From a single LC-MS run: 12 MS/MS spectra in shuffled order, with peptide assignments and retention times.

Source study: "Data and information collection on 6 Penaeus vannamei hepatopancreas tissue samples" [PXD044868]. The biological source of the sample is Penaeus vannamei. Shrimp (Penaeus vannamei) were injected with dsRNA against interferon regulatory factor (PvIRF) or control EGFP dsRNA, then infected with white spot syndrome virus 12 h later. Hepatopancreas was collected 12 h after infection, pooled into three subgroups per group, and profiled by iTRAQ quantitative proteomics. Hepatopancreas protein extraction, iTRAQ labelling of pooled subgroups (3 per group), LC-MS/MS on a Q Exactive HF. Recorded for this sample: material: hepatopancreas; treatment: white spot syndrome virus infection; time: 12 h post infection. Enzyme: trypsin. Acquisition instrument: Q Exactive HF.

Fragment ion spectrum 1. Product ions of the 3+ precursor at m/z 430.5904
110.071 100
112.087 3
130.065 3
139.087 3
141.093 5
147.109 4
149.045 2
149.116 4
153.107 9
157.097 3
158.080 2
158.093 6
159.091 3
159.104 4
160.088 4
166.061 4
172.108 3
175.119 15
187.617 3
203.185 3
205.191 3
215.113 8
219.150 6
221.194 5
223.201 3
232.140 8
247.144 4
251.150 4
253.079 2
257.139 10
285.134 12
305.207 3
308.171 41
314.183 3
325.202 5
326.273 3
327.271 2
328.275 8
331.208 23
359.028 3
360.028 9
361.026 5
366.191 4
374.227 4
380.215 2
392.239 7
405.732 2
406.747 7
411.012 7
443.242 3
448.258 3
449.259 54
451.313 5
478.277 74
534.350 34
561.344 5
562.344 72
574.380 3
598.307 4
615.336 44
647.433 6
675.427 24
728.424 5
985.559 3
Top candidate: (+304.21)-SGLIHFVGR [99%]
Matched peaks: 110.07: Imm-H, 112.09: Imm-R-NH3, 157.10: internal VG, 158.09: y1-NH3, 175.12: y1, 215.11: y2-NH3, 219.15: internal FV-CO, 232.14: y2, 247.14: internal FV, 251.15: internal IH, 257.14: internal HF-CO, 285.13: internal HF, 308.17: y5²⁺, 314.18: y3-NH3, 331.21: y3, 392.24: b1, 406.75: b5²⁺, 449.26: b2, 478.28: y4, 534.35: a3, 562.34: b3, 598.31: y5-NH3, 615.34: y5, 675.43: b4, 728.42: y6
tR = 37.9 min

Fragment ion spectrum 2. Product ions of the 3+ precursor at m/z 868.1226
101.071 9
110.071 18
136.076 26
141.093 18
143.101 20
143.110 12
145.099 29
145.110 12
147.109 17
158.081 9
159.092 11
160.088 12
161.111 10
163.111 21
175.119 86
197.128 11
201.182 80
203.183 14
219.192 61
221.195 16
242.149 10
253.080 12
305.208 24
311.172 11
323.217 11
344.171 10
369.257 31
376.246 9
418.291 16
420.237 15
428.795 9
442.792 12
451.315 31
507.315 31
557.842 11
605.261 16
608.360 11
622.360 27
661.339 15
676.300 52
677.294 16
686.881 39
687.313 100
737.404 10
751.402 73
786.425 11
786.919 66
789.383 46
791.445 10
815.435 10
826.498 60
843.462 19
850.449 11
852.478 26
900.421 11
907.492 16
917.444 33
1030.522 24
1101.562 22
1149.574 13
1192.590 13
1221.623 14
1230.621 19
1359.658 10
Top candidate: (+304.21)-K(+304.21)FETEEEALQIANNSDR [99%]
Matched peaks: 101.07: Imm-Q, 175.12: y1, 242.15: internal LQ, 369.26: b1²⁺, 442.79: b2²⁺, 507.32: b3²⁺, 557.84: b4²⁺, 605.26: y5, 622.36: b5²⁺, 676.30: y6, 686.88: b6²⁺, 751.40: b7²⁺, 786.92: b8²⁺, 789.38: y7, 843.46: b9²⁺, 900.42: y8-NH3, 907.49: b10²⁺, 917.44: y8, 1030.52: y9, 1101.56: y10, 1359.66: y12
tR = 41.0 min

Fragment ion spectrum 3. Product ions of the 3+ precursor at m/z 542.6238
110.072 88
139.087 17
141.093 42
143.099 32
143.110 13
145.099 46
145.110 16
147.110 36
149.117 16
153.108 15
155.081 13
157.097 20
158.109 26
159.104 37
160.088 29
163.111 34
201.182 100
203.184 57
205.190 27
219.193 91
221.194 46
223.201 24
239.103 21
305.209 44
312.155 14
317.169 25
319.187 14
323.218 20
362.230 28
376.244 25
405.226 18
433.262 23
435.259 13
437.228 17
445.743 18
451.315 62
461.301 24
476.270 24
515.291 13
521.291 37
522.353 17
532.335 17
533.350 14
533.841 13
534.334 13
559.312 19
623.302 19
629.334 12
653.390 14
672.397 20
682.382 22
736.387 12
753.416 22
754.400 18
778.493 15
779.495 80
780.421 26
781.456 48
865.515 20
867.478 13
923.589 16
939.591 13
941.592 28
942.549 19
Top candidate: (+304.21)-GNM(+15.99)IHAC(+57.02)AK(+304.21) [90%]
Matched peaks: 110.07: Imm-H, 305.21: whole tag, 362.23: b1, 437.23: b5²⁺, 445.74: y5²⁺, 451.32: y1, 476.27: b2, 521.29: precursor-CH4SO³⁺, 522.35: y2, 559.31: b3-CH4SO, 623.30: b3, 672.40: b4-CH4SO, 682.38: y3, 736.39: b4, 753.42: y4
tR = 18.2 min

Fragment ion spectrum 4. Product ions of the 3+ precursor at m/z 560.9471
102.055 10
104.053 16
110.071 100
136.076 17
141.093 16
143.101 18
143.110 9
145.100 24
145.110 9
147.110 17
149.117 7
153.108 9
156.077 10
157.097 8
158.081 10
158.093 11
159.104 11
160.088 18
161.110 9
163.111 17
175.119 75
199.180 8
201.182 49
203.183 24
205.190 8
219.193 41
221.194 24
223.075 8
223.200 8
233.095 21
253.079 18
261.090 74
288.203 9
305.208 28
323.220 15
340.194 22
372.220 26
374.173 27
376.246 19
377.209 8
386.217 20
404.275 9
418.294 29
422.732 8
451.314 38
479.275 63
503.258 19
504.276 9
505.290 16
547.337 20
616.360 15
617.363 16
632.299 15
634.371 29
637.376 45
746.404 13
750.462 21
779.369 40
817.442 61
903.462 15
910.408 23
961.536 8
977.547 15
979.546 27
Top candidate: (+304.21)-IESHMFEAQER [99%]
Matched peaks: 102.06: Imm-E, 104.05: Imm-M, 110.07: Imm-H, 158.09: y1-NH3, 175.12: y1, 377.21: b4-H2O²⁺, 386.22: b4²⁺, 418.29: b1, 503.26: y4, 547.34: b2, 616.36: b3-H2O, 632.30: y5, 634.37: b3, 779.37: y6, 910.41: y7
tR = 33.2 min

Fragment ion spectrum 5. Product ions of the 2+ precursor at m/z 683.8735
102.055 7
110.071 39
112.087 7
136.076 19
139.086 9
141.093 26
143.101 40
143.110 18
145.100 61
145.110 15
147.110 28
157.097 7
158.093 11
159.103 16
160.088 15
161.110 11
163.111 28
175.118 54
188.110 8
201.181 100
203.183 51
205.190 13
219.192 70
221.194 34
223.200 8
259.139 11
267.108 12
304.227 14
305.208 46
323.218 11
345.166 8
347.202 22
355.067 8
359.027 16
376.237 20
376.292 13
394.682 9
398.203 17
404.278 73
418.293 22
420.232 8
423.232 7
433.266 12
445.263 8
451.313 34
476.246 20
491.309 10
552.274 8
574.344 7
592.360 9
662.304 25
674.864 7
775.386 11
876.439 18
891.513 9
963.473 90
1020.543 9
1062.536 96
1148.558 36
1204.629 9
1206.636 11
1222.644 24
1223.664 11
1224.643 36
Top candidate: (+304.21)-VSTLGEEATR [99%]
Matched peaks: 102.06: Imm-E, 112.09: Imm-R-NH3, 158.09: y1-NH3, 175.12: y1, 259.14: y2-NH3, 347.20: y3, 376.29: a1, 404.28: b1, 476.25: y4, 491.31: b2, 574.34: b3-H2O, 592.36: b3, 662.30: y6, 674.86: precursor-H2O²⁺, 775.39: y7, 876.44: y8, 891.51: b6, 963.47: y9, 1020.54: b7
tR = 29.9 min

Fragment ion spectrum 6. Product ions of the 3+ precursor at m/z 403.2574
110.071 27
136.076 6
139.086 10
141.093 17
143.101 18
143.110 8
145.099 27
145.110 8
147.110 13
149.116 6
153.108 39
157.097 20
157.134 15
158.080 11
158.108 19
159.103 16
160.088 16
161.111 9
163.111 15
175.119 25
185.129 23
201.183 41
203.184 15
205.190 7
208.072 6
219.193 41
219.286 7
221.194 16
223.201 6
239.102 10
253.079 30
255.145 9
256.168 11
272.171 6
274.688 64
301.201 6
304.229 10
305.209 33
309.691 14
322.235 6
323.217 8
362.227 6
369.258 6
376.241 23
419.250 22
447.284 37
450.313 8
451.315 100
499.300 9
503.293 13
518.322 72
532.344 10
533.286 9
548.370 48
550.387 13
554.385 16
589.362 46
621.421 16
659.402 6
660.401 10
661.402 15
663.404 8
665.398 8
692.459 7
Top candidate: (+304.21)-AAAAAPK(+304.21) [95%]
Matched peaks: 274.69: y2²⁺, 305.21: whole tag, 447.28: b2, 451.32: y1, 518.32: b3, 548.37: y2, 589.36: b4, 660.40: b5
tR = 18.2 min

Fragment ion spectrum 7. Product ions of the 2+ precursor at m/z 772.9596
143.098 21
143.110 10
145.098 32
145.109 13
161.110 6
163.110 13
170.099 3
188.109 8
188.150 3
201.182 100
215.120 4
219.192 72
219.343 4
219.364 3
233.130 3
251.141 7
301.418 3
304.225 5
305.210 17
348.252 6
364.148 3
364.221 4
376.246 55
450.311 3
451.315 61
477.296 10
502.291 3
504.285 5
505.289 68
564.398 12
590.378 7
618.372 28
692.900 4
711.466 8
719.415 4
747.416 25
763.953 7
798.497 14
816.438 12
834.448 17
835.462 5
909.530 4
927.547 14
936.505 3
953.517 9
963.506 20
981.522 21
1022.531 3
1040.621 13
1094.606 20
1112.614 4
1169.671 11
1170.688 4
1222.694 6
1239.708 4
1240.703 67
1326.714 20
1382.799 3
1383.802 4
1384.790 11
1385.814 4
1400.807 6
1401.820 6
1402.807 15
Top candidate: (+304.21)-AEIESFIK(+304.21) [99%]
Matched peaks: 305.21: whole tag, 348.25: a1, 364.15: internal ESF, 376.25: b1, 451.32: y1, 477.30: a2, 505.29: b2, 564.40: y2, 590.38: a3, 618.37: b3, 711.47: y3, 719.42: a4, 747.42: b4, 763.95: precursor-H2O²⁺, 798.50: y4, 816.44: b5-H2O, 834.45: b5, 909.53: y5-H2O, 927.55: y5, 953.52: a6, 963.51: b6-H2O, 981.52: b6, 1040.62: y6, 1094.61: b7, 1169.67: y7
tR = 43.6 min

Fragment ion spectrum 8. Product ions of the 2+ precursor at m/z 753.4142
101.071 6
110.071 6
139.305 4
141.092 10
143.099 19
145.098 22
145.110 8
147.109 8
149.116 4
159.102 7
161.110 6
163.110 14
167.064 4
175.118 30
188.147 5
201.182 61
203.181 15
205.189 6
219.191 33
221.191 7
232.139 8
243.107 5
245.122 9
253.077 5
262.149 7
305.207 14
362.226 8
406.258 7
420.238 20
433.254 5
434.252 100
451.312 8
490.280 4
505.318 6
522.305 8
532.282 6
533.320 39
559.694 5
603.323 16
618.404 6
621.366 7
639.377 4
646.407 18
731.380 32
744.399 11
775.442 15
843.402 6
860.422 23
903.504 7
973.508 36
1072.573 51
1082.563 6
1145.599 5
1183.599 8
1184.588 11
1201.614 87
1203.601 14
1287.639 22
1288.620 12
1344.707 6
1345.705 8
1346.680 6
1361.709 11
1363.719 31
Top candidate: (+304.21)-EVIEQAGNVSR [99%]
Matched peaks: 101.07: Imm-Q, 175.12: y1, 243.11: internal AGN, 245.12: y2-NH3, 262.15: y2, 406.26: a1, 434.25: b1, 532.28: y5, 533.32: b2, 603.32: y6, 618.40: a3, 646.41: b3, 731.38: y7, 744.40: precursor-H2O²⁺, 775.44: b4, 843.40: y8-NH3, 860.42: y8, 903.50: b5, 973.51: y9, 1072.57: y10, 1145.60: b8
tR = 29.6 min

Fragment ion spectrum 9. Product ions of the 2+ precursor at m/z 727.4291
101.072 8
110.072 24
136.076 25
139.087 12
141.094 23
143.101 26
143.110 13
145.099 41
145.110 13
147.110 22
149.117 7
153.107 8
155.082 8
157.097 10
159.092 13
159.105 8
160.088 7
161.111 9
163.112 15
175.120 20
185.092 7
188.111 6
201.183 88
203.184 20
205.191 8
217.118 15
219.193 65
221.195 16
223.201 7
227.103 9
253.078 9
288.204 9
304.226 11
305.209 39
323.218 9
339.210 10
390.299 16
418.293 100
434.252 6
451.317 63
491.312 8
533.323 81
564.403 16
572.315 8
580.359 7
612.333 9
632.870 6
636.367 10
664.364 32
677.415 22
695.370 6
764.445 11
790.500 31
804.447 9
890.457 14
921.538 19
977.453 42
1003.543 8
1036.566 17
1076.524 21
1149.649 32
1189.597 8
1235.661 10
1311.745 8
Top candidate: (+304.21)-IDMPEIK(+304.21) [90%]
Matched peaks: 390.30: a1, 418.29: b1, 451.32: y1, 533.32: b2, 564.40: y2, 636.37: a3, 664.36: b3, 790.50: y4, 890.46: b5, 921.54: y5, 1003.54: b6, 1036.57: y6
tR = 39.1 min

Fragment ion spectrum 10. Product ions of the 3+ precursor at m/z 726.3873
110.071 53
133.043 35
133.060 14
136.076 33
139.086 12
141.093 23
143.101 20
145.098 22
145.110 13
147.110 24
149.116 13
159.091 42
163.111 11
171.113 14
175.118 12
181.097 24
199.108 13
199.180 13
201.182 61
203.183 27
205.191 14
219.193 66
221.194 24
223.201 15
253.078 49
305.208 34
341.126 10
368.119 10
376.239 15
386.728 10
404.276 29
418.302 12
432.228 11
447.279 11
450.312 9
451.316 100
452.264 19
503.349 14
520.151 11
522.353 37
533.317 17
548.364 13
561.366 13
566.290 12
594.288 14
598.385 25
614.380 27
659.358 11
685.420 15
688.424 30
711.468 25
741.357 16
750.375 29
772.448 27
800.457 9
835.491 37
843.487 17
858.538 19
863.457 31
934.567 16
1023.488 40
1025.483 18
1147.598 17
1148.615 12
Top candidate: (+304.21)-LDGC(+57.02)LC(+57.02)PTLASYAK(+304.21) [99%]
Matched peaks: 133.04: Imm-C(cam), 136.08: Imm-Y, 386.73: y4²⁺, 451.32: y1, 522.35: y2, 533.32: b2, 685.42: y3, 750.38: b4, 772.45: y4, 843.49: y5, 863.46: b5, 1023.49: b6
tR = 44.6 min

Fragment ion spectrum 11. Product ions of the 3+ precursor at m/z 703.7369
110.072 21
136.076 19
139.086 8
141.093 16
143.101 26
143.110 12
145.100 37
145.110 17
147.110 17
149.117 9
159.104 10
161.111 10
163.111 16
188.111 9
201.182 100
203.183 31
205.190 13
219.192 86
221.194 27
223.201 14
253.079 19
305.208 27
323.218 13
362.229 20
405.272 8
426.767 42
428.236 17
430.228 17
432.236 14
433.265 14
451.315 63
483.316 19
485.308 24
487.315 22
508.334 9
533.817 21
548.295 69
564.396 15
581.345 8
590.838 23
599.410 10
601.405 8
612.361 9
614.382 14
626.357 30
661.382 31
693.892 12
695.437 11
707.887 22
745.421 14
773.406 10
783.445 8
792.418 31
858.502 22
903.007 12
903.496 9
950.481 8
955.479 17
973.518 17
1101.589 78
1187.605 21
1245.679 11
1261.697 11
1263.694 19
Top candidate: (+304.21)-K(+304.21)DVDNAYMIK(+304.21) [99%]
Matched peaks: 136.08: Imm-Y, 305.21: whole tag, 426.77: b2²⁺, 451.32: y1, 533.82: b4²⁺, 564.40: y2, 590.84: b5²⁺, 626.36: b6²⁺, 695.44: y3, 707.89: b7²⁺, 773.41: b8²⁺, 858.50: y4
Apparently also in the isolation window: (+304.21)-GADIMYK(+304.21)/2 at m/z 703.40, with 433.27: b2, 548.30: b3, 792.42: b5, 955.48: b6, 973.52: y5
tR = 31.1 min

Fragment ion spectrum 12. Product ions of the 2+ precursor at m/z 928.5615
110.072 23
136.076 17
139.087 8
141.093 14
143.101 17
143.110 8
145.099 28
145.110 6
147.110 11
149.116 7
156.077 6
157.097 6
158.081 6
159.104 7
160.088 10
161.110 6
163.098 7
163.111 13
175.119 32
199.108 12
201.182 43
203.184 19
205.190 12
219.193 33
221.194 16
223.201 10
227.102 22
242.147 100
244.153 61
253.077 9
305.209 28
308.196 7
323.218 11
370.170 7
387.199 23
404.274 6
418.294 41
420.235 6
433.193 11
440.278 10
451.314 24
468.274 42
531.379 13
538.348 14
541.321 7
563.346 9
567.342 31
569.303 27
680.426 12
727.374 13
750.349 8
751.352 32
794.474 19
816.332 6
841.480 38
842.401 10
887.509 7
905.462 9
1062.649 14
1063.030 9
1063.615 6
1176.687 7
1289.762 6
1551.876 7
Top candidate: (+304.21)-YVINPSGGLISK(+304.21) [99%]
Matched peaks: 136.08: Imm-Y, 305.21: whole tag, 440.28: a1, 451.31: y1, 468.27: b1, 538.35: y2, 567.34: b2, 680.43: b3, 794.47: b4, 1062.65: y8, 1176.69: y9, 1289.76: y10
tR = 41.7 min